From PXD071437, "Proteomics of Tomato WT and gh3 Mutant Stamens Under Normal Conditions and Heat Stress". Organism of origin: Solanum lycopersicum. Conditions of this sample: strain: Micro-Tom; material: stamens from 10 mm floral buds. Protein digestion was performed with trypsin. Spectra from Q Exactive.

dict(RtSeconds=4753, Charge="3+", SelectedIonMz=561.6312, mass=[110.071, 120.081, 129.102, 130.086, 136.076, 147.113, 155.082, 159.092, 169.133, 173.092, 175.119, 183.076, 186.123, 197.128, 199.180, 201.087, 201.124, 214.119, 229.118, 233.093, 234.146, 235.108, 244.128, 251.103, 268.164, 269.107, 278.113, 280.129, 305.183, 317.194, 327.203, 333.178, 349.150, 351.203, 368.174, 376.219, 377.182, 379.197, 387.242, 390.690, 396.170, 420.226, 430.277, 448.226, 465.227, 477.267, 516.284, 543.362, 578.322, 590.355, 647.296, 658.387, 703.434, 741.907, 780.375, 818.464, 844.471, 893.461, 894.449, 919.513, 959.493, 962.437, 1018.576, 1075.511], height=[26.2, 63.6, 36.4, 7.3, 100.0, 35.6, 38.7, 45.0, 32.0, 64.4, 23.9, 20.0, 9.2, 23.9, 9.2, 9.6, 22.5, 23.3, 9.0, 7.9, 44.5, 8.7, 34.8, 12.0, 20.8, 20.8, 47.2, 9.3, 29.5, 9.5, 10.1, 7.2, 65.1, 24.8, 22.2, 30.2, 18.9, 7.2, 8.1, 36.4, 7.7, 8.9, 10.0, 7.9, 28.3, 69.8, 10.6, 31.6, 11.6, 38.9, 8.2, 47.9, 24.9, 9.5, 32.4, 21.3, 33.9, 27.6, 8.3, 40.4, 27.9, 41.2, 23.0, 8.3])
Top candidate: EAPVMHVTDLLTAASK
Match confidence: 0.99
Mods: none
Elemental formula: C73H123N19O24S
Precursor neutral mass: 1681.872 Da
Stretches of unproven order: E1-A2, P3-M5
Fragment assignments:
Imm-H 110.071
y1-H2O 129.102
y1-NH3 130.086
y1 147.113
a2 173.092
b2-H2O 183.076
b2 201.087
y2 234.146
internal-TAA 244.128
internal-APV 268.164
b3-H2O 280.129
y3 305.183
internal-VMH 368.174
y4 376.219
b4-H2O 379.197
internal-PVMH 465.227
y5 477.267
y11²⁺ 578.322
y6 590.355
b6-H2O 647.296
y7 703.434
y14²⁺ 741.907
y8 818.464
y9 919.513
b9-H2O 962.437
y10 1018.576
b10-H2O 1075.511